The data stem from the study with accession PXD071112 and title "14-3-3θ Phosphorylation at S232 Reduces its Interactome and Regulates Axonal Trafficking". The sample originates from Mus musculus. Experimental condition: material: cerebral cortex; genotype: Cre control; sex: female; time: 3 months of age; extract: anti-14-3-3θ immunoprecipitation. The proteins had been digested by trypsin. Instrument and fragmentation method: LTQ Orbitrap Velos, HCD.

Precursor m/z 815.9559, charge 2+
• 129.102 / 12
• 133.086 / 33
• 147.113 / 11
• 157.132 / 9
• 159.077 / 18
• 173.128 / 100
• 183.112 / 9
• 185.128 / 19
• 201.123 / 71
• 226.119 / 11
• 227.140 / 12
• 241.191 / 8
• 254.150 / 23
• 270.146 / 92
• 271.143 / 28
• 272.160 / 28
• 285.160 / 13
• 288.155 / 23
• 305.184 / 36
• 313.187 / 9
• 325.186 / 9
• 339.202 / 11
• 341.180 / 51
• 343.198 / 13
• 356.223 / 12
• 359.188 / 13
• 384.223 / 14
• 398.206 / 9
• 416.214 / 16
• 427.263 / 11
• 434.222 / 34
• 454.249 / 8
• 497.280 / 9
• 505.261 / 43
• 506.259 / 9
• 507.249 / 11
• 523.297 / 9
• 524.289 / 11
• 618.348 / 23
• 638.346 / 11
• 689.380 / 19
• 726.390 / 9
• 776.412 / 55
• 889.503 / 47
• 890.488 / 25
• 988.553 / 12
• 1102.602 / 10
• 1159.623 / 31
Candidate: SLSALGNVISALAEGTK (0.99)
PTMs: none | Precursor mass error: +2.1 ppm | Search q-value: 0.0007 | Observed mass: 1629.897 Da
Assigned peaks: [(173.128, "a2"), (270.146, "b3-H2O"), (201.123, "b2"), (776.412, "y8"), (341.180, "b4-H2O"), (889.503, "y9"), (505.261, "y5"), (305.184, "y3"), (434.222, "y4"), (1159.623, "y12"), (272.160, "internal-LSA"), (288.155, "b3"), (254.150, "internal-LSA-H2O"), (618.348, "y6"), (689.380, "y7"), (185.128, "internal-AL"), (159.077, "internal-SA"), (416.214, "y4-H2O"), (384.223, "internal-LGNV"), (343.198, "internal-SALA"), (359.188, "b4"), (988.553, "y10"), (129.102, "y1-H2O"), (147.113, "y1"), (1102.602, "y11"), (183.112, "b2-H2O"), (157.132, "internal-AL-CO")]